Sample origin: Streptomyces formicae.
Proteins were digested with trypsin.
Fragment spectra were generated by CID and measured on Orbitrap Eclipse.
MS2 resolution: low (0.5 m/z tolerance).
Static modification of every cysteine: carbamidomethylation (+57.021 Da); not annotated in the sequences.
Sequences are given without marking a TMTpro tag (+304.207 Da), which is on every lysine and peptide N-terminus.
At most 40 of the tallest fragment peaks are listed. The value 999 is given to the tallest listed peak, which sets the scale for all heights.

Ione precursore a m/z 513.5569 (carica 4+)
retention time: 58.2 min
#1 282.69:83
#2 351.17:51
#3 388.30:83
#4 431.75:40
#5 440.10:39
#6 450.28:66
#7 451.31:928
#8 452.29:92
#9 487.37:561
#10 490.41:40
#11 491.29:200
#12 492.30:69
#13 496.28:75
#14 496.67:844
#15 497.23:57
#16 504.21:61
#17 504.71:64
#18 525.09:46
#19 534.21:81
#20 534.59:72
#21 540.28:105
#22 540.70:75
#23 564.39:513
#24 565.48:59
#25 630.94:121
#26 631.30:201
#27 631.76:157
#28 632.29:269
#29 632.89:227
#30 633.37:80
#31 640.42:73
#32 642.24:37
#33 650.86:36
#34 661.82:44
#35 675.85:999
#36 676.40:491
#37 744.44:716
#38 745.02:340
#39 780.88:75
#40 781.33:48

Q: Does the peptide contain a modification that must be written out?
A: No.

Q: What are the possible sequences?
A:
1. SVPYQRPFAHIK 99%

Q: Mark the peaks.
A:
282.69 → y2 2+
451.31 → y1
452.29 → y1 13C
491.29 → b2
492.30 → b2 13C
496.67 → b10 3+
564.39 → y2
565.48 → y2 13C
631.30 → b8-H2O 2+
640.42 → b8 2+
650.86 → y8 2+
675.85 → b9 2+
744.44 → b10 2+
780.88 → y10 2+

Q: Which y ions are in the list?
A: y1, y2, y8 and y10.

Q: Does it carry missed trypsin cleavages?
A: Missed cleavages: none.

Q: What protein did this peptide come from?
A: Aminodeoxychorismate lyase (KY5_2538, A0A291Q7P6), residues 123 to 134.

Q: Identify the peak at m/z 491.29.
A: The ion b2 accounts for m/z 491.29: the first 2 residues (SV), charge 1+.